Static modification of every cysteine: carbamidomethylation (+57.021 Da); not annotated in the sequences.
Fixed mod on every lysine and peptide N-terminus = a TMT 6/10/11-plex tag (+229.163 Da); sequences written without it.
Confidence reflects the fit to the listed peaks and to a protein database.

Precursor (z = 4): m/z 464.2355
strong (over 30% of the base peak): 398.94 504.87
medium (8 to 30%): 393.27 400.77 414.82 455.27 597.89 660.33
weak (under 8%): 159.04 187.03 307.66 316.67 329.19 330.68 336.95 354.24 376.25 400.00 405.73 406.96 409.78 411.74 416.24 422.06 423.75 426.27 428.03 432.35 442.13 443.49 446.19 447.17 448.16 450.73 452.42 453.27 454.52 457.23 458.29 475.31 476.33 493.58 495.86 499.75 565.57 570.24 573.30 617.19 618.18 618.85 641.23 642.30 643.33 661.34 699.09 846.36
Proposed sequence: VEN(deam)SWGEDHGHK
Probability correct: 99%
Alternatives: none found
Elemental formula: C75[13C]8H122N20[15N]2O26; Cleavages seen: 8 of 11; From protein: Bleomycin hydrolase (BLMH, Q13867); Residues: 394-405; Species: Homo sapiens; Observed mass: 1852.913 Da; Order taken from the database: V1-E2, H9-H11
Ions assigned: 159.04 = imm(W); 354.24 = y4^2; 376.25 = y1; 393.27 = y8-H2O^3 or y8-NH3^3; 398.94 = y8^3; 411.74 = y5^2; 452.42 = b6^2; 458.29 = b2; 476.33 = y6^2; 504.87 = y7^2; 573.30 = b3; 597.89 = y8^2; 642.30 = b4-H2O; 643.33 = b4-H2O isotope; 660.33 = b4; 661.34 = b4 isotope

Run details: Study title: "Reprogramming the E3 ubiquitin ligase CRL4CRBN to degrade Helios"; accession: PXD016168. The sample originates from Homo sapiens. Sample conditions: run type: fraction series; strain: Jurkat; material: cells; health: T-cell acute lymphoblastic leukemia cell line; time: 4 hours; tmt channels: vehicle (DMSO) x3, ALV1 1 µM, ALV2 1 µM; fraction: 6. For digestion, trypsin was used. These are CID spectra acquired on Orbitrap Fusion Lumos. Fragments were measured at unit resolution, so match them within 0.5 m/z.